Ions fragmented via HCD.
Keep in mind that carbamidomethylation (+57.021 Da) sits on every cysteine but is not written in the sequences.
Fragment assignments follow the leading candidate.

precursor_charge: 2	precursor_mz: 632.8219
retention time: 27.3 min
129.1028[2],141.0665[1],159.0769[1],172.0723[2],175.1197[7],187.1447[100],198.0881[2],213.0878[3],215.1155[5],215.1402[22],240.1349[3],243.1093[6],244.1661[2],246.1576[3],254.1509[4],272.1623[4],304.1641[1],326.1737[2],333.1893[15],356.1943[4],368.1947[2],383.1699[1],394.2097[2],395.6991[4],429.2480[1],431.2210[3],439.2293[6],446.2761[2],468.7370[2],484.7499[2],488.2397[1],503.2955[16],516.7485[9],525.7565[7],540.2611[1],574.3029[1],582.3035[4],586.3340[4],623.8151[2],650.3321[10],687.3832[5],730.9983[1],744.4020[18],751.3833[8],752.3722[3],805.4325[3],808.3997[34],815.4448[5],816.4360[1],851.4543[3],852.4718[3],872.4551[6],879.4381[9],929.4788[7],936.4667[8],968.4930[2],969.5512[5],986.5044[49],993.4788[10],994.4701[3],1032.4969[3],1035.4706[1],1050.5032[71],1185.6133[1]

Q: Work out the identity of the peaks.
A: 187.1447 = a2; 1050.5032 = y12; 986.5044 = y12-CH4SO; 808.3997 = y8; 215.1402 = b2; 744.4020 = y8-CH4SO; 503.2955 = y5; 333.1893 = y3; 993.4788 = y11; 650.3321 = y6; 879.4381 = y9; 516.7485 = y12-H2O(2+); 936.4667 = y10; 751.3833 = y7; 525.7565 = y12(2+); 175.1197 = y1; 929.4788 = y11-CH4SO; 439.2293 = b6-H2O; 243.1093 = int GGGA; 815.4448 = y9-CH4SO; 687.3832 = y7-CH4SO; 586.3340 = y6-CH4SO; 395.6991 = y8-H2O(2+); 272.1623 = b3; 582.3035 = y13(2+); 254.1509 = b3-H2O; 1032.4969 = y12-H2O; 246.1576 = y2; 431.2210 = y9-H2O(2+); 244.1661 = a3; 368.1947 = b5-H2O; 172.0723 = int GGG; 446.2761 = y4; 623.8151 = parent-H2O(2+); 468.7370 = y10(2+); 429.2480 = y4-NH3; 141.0665 = int GT-H2O; 488.2397 = y11-H2O(2+); 159.0769 = int GT

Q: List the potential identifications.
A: TLGGGAGTM(+15.99)GLSAR, probability 99%

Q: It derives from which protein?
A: Protocadherin gamma-A1 (PCDHGA1, Q9Y5H4), residues 864 to 877 (shared; other genes: 21).

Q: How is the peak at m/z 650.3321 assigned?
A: The peak at m/z 650.3321 comes from y6, that is, the last 6 residues (MGLSAR), charge 1+.

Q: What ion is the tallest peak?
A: m/z 187.1447 is assigned as a2, that is, the first 2 residues (TL), charge 1+, minus CO.